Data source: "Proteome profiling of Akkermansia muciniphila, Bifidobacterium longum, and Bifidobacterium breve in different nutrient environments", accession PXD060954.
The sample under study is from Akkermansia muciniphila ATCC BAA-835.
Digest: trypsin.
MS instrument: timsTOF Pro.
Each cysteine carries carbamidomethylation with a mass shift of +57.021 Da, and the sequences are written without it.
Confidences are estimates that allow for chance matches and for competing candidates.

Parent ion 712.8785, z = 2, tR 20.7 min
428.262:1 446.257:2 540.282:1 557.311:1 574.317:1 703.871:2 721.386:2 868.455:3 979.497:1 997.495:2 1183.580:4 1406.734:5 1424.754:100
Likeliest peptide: KIWEFFQGIEK
P(correct): 99%
Modifications: none; Intensity explained: 96%; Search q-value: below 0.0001; From protein: Methylmalonyl-CoA mutase (Amuc_1984, B2UNS9); Organism: Akkermansia muciniphila; Stretches of unproven order: K1-I2, G8-K11
Matched peaks: b3 at 428.262 | y4 at 446.257 | b4-NH3 at 540.282 | b4 at 557.311 | y5 at 574.317 | precursor-H2O²⁺ at 703.871 | y6 at 721.386 | y7 at 868.455 | b7 at 979.497 | y8 at 997.495 | y9 at 1183.580 | precursor at 1424.754